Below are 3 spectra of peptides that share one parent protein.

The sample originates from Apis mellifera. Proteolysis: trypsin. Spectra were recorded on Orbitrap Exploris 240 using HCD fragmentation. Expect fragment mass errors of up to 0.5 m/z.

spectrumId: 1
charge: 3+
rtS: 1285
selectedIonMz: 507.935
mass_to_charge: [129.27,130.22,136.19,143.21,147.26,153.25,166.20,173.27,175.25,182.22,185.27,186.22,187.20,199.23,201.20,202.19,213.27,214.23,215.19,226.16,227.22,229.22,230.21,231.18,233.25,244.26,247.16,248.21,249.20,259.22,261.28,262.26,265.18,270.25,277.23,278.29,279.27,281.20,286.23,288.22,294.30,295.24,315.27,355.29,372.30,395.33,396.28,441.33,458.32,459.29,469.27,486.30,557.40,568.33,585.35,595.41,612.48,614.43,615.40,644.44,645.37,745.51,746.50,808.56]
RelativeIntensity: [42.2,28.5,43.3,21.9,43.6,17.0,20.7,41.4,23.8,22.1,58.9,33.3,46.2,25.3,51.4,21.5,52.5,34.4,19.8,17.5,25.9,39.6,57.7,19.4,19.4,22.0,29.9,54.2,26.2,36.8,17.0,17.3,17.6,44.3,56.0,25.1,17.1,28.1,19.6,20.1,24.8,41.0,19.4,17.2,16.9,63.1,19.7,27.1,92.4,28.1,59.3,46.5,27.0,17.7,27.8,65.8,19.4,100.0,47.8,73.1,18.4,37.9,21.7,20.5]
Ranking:
* KENNVENVSLFTK: 0.99
Peaks accounted for: 147.26 (y1), 248.21 (y2), 395.33 (y3), 595.41 (y5), 808.56 (y7), 469.27 (y8 2+), 372.30 (b3), 486.30 (b4), 585.35 (b5), 568.33 (b5-NH3), 230.21 (a2), 557.40 (a5), 396.28 (y3 isotope)

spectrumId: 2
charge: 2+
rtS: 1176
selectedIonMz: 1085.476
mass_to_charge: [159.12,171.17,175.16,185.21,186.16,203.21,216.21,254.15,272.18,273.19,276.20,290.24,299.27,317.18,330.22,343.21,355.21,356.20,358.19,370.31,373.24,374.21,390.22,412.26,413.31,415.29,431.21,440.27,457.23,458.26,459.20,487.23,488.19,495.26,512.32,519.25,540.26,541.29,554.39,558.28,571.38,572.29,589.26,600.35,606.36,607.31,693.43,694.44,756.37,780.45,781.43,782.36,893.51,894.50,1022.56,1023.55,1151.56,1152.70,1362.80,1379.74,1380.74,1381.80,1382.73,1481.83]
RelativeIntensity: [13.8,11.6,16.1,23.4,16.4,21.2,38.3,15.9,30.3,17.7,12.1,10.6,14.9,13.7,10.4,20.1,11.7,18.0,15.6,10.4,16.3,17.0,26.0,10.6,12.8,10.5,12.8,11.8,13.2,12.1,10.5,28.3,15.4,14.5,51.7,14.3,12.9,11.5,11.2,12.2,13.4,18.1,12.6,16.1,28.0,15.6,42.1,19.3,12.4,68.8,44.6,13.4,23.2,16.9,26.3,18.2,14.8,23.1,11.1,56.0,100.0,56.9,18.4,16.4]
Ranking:
* TTSANTNTPMEEISSSENEK: 0.99
Peaks accounted for: 276.20 (y2), 390.22 (y3), 519.25 (y4), 606.36 (y5), 693.43 (y6), 780.45 (y7), 893.51 (y8), 1022.56 (y9), 1151.56 (y10), 1379.74 (y12), 203.21 (b2), 290.24 (b3), 373.24 (y3-NH3), 185.21 (b2-H2O), 272.18 (b3-H2O), 343.21 (b4-H2O), 457.23 (b5-H2O), 558.28 (b6-H2O), 175.16 (a2), 694.44 (y6 isotope), 781.43 (y7 isotope), 894.50 (y8 isotope), 1023.55 (y9 isotope)

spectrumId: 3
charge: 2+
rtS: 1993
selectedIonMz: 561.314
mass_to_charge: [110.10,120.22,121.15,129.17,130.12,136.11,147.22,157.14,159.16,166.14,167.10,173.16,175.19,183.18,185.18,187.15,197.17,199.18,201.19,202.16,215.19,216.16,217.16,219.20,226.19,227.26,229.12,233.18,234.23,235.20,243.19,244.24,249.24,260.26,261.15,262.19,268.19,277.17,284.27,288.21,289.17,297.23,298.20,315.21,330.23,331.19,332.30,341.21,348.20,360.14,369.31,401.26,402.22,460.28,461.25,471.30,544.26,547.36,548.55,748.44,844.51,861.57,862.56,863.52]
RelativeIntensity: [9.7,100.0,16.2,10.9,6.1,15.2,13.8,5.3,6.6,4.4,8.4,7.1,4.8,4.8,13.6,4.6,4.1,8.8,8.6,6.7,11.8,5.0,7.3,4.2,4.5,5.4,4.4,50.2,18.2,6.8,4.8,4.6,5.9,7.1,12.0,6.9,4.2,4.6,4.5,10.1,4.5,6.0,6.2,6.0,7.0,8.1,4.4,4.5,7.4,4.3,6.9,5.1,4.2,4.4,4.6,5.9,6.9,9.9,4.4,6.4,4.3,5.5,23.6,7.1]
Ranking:
* FLNSISEALK: 0.99
Peaks accounted for: 147.22 (y1), 260.26 (y2), 331.19 (y3), 460.28 (y4), 547.36 (y5), 861.57 (y8), 261.15 (b2), 862.56 (b8), 129.17 (y1-H2O), 233.18 (a2), 548.55 (y5 isotope), 863.52 (b8 isotope)

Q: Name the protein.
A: Neprilysin-1 (100577845, A0A7M7GU97).

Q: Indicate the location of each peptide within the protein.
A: TTSANTNTPMEEISSSENEK (151-170), KENNVENVSLFTK (340-352), FLNSISEALK (477-486).

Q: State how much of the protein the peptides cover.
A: The coverage comes to 43 of 989 residues, or 4%.